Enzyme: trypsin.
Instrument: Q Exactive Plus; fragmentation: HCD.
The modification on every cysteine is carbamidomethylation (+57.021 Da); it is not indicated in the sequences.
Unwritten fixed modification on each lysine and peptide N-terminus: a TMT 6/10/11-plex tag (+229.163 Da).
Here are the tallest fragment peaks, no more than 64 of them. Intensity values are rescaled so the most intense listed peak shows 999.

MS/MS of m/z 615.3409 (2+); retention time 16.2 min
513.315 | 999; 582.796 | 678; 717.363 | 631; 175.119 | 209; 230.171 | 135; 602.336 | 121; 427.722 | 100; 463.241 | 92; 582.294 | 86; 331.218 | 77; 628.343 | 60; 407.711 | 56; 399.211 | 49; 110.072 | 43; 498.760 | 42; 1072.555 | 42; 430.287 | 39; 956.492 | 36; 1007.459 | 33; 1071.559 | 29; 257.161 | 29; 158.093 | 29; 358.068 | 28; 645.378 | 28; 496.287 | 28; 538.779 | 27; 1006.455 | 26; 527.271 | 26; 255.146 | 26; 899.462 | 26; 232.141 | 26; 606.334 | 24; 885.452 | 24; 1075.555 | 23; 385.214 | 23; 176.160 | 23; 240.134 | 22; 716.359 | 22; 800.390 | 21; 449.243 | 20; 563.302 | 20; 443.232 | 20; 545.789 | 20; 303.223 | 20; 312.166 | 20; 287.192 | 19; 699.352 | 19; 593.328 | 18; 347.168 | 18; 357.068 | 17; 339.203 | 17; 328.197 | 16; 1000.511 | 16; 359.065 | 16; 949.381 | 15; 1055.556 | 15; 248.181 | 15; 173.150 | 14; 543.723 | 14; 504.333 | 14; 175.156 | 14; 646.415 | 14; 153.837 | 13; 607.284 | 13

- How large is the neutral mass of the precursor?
  1228.667 Da; that is (m/z − 1.00728) times 2.

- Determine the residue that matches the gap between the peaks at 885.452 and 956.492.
  The interval measures 71.040 and matches alanine (A), residue mass 71.037.

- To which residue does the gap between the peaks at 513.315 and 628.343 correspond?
  The separation is 115.028, consistent with aspartate (D) at residue mass 115.027.

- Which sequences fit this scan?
  TVGDDPAAVR
Posterior probability: 99%

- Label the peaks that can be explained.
  175.119: y(1)
513.315: y(5)
257.161: y(5)(2+)
628.343: y(6)
800.390: y(8)
899.462: y(9)
331.218: b(1)
430.287: b(2)
602.336: b(4)
717.363: b(5)
885.452: b(7)
956.492: b(8)
1055.556: b(9)
158.093: y(1)-NH3
328.197: y(3)-NH3
496.287: y(5)-NH3
699.352: b(5)-H2O
303.223: a(1)
606.334: parent-H2O(2+)
240.134: internal-PAA
339.203: internal-PAAV
230.171: intact tag

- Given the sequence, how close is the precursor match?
  theoretical_mz=615.3380; error=+4.7 ppm.

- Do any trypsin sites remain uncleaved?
  Zero missed sites.

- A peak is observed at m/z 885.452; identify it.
  The peak at m/z 885.452 is b(7): the first 7 residues (TVGDDPA), charge 1+.

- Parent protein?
  Laccase domain-containing protein (E8L03_16385, A0ABX6NID2), residues 41 to 50 (shared; other genes: 2).